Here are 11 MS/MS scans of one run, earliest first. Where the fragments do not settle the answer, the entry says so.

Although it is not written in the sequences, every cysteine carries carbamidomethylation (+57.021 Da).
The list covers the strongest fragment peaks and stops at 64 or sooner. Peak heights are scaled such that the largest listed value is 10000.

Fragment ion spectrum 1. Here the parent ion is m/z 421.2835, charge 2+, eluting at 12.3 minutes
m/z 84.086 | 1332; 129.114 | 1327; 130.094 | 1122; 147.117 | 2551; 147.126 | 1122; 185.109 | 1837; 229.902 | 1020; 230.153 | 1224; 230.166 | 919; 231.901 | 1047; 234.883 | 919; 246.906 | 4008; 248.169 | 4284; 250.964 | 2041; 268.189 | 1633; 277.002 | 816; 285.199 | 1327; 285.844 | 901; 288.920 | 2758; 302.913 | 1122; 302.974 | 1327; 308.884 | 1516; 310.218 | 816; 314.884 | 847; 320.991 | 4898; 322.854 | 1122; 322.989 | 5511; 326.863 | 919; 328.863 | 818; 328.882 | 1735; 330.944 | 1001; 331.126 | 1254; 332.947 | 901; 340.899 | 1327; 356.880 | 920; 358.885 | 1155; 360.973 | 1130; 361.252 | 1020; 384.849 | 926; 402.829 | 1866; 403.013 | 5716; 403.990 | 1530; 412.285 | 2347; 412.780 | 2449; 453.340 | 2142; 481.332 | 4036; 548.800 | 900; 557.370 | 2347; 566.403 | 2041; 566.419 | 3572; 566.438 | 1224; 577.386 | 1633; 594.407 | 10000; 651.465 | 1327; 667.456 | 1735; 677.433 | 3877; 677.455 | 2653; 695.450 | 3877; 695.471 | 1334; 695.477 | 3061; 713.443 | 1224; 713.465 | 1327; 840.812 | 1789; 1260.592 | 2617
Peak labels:
ion	m/z
immonium R	129.114
y1	147.117
y2-H2O	230.153
y2	248.169
b2-NH3	268.189
b2	285.199
int(PVI)	310.218
y3	361.252
precursor-H2O++	412.285
precursor-NH3++	412.780
b4	481.332
y5	557.370
a5	566.419
b5-NH3	577.386
b5	594.407
a6	667.456
b6-H2O	677.455
b6	695.450
y6	713.465
Match: KRPVITK
Estimated probability: 85%

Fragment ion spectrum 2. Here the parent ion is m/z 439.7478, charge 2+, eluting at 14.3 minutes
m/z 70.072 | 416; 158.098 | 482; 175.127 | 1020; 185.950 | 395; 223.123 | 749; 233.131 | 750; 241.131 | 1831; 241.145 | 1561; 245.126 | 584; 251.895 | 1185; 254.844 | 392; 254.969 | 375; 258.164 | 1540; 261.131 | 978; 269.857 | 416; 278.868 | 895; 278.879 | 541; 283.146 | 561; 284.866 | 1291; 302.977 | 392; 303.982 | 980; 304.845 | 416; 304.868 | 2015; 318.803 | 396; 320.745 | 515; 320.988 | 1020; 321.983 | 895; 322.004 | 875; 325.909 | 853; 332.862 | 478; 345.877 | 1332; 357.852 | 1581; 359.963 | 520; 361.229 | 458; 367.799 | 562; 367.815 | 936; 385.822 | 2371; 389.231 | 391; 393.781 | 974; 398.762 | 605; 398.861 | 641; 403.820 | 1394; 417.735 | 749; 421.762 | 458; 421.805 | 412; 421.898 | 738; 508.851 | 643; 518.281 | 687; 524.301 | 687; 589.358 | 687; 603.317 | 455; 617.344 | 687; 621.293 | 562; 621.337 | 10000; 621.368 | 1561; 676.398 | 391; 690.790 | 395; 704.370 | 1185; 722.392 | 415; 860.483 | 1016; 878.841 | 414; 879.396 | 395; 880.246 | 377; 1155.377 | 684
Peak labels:
ion	m/z
y1-NH3	158.098
y1	175.127
b2-NH3	241.131
y2-NH3	245.126
b2	258.164
y3	361.229
y6++	389.231
b4	518.281
y4	524.301
a5	589.358
y5-H2O	603.317
b5	617.344
y5	621.337
a6	676.398
b6	704.370
Match: TRPYVSR
Estimated probability: 95%

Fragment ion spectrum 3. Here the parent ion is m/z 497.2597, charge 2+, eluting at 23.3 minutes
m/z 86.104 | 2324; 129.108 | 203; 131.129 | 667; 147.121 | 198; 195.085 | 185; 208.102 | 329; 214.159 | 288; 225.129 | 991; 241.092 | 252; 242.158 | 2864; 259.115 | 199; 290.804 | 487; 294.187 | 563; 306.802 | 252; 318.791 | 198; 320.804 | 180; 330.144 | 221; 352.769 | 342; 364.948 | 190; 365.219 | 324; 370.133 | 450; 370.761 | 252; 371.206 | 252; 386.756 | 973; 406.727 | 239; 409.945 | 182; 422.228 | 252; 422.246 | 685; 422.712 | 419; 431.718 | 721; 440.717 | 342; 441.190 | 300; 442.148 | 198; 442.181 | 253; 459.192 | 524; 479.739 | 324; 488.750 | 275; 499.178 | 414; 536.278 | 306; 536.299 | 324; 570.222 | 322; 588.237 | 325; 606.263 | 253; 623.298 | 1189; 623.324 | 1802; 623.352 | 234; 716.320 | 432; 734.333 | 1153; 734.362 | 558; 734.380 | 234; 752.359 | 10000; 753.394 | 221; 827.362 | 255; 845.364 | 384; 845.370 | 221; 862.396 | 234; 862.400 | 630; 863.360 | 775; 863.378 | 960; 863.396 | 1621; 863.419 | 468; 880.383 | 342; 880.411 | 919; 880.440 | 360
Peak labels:
ion	m/z
a2	214.159
b2-NH3	225.129
b2	242.158
y2	294.187
int(SNGA)	330.144
y3	365.219
b3	371.206
y4	422.246
y8-H2O++	431.718
y8++	440.717
b4-NH3	441.190
int(QESN)	459.192
precursor-NH3++	488.750
y5	536.278
y6	623.324
y7-H2O	734.333
y7	752.359
y8-H2O	862.400
y8-NH3	863.396
y8	880.411
Match: LQESNGAFK
Estimated probability: 98%

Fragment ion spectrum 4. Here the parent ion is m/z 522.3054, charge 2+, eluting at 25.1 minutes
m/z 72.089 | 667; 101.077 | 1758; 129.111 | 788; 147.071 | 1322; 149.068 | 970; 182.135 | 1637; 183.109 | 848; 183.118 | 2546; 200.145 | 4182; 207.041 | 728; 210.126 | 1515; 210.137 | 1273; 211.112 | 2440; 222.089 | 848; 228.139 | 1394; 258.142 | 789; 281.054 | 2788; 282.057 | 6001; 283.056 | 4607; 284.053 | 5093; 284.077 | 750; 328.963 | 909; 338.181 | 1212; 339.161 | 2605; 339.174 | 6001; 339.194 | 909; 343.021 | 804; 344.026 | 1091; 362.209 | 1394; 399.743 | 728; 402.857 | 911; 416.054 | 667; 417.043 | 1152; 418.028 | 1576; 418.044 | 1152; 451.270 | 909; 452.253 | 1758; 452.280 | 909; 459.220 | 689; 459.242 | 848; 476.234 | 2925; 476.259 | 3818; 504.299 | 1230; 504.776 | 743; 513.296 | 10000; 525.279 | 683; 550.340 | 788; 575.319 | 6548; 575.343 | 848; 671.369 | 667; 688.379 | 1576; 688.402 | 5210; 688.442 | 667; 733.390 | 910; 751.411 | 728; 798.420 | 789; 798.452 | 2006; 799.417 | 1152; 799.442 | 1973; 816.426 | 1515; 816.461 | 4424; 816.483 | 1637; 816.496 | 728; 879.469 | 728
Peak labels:
ion	m/z
a2	200.145
b2-H2O	210.126
b2-NH3	211.112
b2	228.139
y2-NH3	258.142
b3-H2O	338.181
b3-NH3	339.161
y3	362.209
y7-H2O++	399.743
b4-H2O	451.270
b4-NH3	452.253
y4-NH3	459.220
y4	476.259
precursor-H2O++	513.296
b5-H2O	550.340
y5	575.319
y6-NH3	671.369
y6	688.402
b7-H2O	751.411
y7-H2O	798.452
y7-NH3	799.442
y7	816.461
b8-H2O	879.469
Match: QVQLVNSQK
Estimated probability: 95%

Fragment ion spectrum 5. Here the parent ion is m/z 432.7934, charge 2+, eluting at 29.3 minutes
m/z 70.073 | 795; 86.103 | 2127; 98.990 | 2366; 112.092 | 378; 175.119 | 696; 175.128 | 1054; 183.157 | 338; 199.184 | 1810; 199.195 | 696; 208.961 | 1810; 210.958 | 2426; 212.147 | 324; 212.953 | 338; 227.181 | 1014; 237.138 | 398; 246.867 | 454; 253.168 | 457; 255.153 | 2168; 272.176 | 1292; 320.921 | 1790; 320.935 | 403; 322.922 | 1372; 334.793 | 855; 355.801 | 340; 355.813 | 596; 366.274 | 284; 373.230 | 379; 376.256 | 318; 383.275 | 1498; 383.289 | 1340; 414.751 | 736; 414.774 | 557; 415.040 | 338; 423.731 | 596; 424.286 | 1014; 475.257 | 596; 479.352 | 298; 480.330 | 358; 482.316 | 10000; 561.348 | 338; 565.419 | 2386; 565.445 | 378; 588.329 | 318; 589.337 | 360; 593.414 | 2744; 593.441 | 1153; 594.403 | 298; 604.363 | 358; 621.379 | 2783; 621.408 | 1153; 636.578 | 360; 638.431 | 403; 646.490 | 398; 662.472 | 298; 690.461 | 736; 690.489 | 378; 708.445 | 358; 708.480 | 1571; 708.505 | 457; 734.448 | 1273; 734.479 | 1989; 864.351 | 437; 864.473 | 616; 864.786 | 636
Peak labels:
ion	m/z
y1	175.119
a2	199.184
b2	227.181
y6++	376.256
b3	383.275
precursor-NH3++	424.286
b4	480.330
y4	482.316
y5-NH3	621.379
y5	638.431
a6	662.472
b6	690.461
y6-NH3	734.479
Match: LLRPPLR
Estimated probability: 80%

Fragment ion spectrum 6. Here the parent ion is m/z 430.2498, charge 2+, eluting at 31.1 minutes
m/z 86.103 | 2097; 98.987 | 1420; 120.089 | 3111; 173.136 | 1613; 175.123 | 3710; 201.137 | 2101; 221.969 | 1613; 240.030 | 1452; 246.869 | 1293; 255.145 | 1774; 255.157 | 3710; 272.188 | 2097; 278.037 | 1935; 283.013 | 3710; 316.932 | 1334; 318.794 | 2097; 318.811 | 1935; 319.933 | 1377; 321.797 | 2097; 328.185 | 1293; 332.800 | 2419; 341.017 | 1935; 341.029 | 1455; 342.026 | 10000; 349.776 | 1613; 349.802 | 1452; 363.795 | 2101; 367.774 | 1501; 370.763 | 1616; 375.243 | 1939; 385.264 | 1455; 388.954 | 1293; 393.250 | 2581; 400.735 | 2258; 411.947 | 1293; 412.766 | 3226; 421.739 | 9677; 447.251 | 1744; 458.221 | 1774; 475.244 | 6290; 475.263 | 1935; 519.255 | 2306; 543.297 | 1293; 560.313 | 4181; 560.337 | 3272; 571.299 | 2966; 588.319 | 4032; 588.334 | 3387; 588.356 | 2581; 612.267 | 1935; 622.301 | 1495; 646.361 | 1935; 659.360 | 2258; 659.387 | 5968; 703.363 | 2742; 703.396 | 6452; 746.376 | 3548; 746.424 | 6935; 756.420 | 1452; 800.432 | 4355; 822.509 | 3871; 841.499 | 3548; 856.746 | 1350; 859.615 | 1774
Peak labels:
ion	m/z
y1	175.123
y2-NH3	255.145
b3	328.185
y3	385.264
precursor-NH3++	421.739
a4	447.251
b4-NH3	458.221
b4	475.244
a5	560.337
b5-NH3	571.299
b5	588.319
y5	646.361
y6	703.396
Match: RGNFLPR
Estimated probability: 95%

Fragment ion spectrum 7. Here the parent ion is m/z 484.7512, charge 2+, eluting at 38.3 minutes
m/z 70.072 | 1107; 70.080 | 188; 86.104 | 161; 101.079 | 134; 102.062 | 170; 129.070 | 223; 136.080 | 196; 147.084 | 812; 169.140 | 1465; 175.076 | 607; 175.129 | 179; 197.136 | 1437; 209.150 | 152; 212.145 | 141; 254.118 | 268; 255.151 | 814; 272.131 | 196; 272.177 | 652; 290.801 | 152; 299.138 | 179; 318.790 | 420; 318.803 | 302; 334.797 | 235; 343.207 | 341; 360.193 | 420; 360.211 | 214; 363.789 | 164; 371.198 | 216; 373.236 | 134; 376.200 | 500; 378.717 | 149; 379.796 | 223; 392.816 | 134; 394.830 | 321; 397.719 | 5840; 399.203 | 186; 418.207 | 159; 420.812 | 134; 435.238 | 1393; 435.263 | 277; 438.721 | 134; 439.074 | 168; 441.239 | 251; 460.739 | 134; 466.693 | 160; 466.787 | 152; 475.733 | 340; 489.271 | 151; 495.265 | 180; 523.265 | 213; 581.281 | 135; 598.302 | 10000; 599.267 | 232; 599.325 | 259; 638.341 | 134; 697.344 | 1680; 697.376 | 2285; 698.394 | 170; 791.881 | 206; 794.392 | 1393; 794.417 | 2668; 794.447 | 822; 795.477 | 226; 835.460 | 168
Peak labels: no assignments
Match: no reliable match

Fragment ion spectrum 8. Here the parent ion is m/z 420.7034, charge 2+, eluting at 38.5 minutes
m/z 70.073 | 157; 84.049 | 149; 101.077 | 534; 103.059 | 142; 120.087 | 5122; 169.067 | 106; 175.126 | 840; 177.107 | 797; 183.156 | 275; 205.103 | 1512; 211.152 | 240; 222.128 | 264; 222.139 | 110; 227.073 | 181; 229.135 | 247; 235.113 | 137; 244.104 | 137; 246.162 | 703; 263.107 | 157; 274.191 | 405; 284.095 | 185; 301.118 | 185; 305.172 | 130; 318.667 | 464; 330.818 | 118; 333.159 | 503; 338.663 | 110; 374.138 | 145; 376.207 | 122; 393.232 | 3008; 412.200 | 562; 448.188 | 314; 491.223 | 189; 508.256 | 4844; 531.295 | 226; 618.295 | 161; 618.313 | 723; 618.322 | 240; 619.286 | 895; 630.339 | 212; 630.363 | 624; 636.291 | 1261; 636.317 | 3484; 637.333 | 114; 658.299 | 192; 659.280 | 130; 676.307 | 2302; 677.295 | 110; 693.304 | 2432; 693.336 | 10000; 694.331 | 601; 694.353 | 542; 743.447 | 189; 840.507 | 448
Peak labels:
ion	m/z
y2-NH3	229.135
y2	246.162
a3	305.172
b3	333.159
y4-NH3	491.223
y4	508.256
y6-NH3	676.307
y6	693.304
Match: FANMMAR
Estimated probability: 50%

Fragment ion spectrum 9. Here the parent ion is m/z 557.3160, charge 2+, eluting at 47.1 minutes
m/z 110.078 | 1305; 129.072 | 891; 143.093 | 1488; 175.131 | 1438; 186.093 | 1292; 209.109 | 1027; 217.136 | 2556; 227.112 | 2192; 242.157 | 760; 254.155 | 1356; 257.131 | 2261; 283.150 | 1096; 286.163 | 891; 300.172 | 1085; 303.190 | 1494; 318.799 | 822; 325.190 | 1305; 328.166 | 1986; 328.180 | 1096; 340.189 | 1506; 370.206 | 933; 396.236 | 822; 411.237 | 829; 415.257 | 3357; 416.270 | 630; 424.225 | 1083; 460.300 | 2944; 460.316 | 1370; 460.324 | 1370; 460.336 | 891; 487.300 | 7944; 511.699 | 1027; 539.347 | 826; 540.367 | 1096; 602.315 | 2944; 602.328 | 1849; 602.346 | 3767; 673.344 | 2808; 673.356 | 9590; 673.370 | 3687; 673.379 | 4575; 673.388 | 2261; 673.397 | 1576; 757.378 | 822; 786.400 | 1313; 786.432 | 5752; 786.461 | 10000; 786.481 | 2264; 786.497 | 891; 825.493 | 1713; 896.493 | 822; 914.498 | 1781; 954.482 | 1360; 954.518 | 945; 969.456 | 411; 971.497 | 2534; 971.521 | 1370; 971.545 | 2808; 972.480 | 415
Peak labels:
ion	m/z
a4	300.172
b4	328.166
y6-H2O++	328.180
int(AGQL)	370.206
y3	416.270
b5-NH3	424.225
y4	487.300
y5	602.328
y6	673.356
y7	786.461
y8-H2O	896.493
y8	914.498
y9-NH3	954.518
y9	971.521
Match: AAGQLADALQR
Estimated probability: 98%

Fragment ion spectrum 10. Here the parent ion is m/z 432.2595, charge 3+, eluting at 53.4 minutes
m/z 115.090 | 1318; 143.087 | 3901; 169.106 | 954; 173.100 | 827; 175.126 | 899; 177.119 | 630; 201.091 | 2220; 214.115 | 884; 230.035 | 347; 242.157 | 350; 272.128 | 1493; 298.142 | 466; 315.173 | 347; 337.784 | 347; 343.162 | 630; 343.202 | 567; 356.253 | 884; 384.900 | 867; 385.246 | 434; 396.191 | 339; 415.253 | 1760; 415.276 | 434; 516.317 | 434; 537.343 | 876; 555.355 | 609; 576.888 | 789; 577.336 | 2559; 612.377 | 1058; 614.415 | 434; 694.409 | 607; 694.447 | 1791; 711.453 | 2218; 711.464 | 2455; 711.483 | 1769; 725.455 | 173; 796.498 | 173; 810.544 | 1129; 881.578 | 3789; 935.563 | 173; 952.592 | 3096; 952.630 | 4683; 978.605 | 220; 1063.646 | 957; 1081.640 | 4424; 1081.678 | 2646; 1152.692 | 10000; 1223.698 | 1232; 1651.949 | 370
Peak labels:
ion	m/z
a2	115.090
b2	143.087
y1	175.126
int(AE)	201.091
b3	214.115
int(AAE)	272.128
a4	315.173
b4	343.162
y11+++	384.900
b5-H2O	396.191
y12++	612.377
y5	614.415
y6-NH3	694.447
y6	711.464
y7	810.544
y8	881.578
y9-NH3	935.563
y9	952.592
y10-H2O	1063.646
y10	1081.640
y11	1152.692
y12	1223.698
Match: AAAEAAVPGLLRR
Estimated probability: 98%

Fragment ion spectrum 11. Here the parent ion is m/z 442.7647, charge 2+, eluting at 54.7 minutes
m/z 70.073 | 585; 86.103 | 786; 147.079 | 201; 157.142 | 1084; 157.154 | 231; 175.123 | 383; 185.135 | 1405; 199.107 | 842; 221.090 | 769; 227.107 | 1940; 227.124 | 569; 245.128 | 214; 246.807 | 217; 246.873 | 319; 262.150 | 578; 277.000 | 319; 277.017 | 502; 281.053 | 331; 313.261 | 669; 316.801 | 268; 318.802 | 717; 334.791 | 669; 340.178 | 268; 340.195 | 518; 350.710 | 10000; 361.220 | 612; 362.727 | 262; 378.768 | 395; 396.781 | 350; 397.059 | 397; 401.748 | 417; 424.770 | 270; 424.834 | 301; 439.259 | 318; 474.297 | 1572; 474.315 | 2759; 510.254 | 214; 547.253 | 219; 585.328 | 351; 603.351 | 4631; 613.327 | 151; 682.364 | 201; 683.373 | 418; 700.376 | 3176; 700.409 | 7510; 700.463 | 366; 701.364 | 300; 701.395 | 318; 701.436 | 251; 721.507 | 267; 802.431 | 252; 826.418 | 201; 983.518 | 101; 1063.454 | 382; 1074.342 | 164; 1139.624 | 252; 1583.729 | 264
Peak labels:
ion	m/z
y1	175.123
b2	185.135
int(PE-CO)	199.107
int(PE)	227.107
y2-NH3	245.128
y2	262.150
int(LPE)	340.195
y6++	350.710
y3	361.220
int(PELV)	439.259
y4	474.297
y5-H2O	585.328
y5	603.351
y6-H2O	682.364
y6-NH3	683.373
y6	700.409
Match: ALPELVSR
Estimated probability: 95%

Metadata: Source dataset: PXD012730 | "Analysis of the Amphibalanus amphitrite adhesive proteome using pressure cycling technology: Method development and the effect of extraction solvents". The sample derives from Amphibalanus amphitrite. Sample conditions: material: adhesive (gummy glue). The proteins underwent trypsin digestion. The instrument in this experiment was TripleTOF 5600.